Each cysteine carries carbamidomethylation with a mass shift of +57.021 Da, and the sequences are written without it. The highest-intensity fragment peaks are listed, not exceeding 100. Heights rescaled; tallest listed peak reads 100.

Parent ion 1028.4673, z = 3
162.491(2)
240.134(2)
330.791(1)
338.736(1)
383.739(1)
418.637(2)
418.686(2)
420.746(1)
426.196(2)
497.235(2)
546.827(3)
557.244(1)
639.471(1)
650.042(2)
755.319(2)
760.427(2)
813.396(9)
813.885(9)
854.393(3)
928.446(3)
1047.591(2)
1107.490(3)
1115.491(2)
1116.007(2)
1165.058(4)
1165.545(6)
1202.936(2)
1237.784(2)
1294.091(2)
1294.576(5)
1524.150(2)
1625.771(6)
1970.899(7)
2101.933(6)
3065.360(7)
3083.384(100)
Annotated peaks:
| m/z | ion |
|---|---|
| 1625.771 | y14 |
| 813.396 | y14++ |
| 928.446 | y16++ |
| 1970.899 | y17 |
| 2101.933 | y18 |
| 1115.491 | y19++ |
| 1165.058 | y20++ |
| 1294.091 | y22++ |
| 240.134 | b2 |
| 426.196 | b4 |
| 497.235 | b5 |
| 755.319 | b7 |
| 854.393 | b8 |
| 557.244 | b10++ |
| 418.686 | b8-H2O++ |
| 3083.384 | precursor |
Suggested sequence: (pyro)-QKGEAEEVQMDTEPTVQNEGRPEEQNK (prob. 90%)
Mods: cyclisation to pyroglutamate on the N-terminus; Elemental formula: C125H199N37O52S; Error: +0.5 ppm; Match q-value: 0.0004; Stretches of unproven order: Q1-K2, G3-E4, T12-E13, P14-K27

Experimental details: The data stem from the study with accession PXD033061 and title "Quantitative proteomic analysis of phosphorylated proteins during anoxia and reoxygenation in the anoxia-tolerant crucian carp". The material is from Carassius carassius. Brain tissue lysed, acetone-precipitated, reduced, alkylated and trypsin-digested; phosphopeptides enriched on TiO2; nano-LC C18 50 cm, 180 min gradient; Q Exactive data-dependent top-10 HCD, label-free quantitation. Sample details: material: brain; extract: phosphopeptides (TiO2 enrichment). Proteolytic enzyme: trypsin. Recorded on Q Exactive.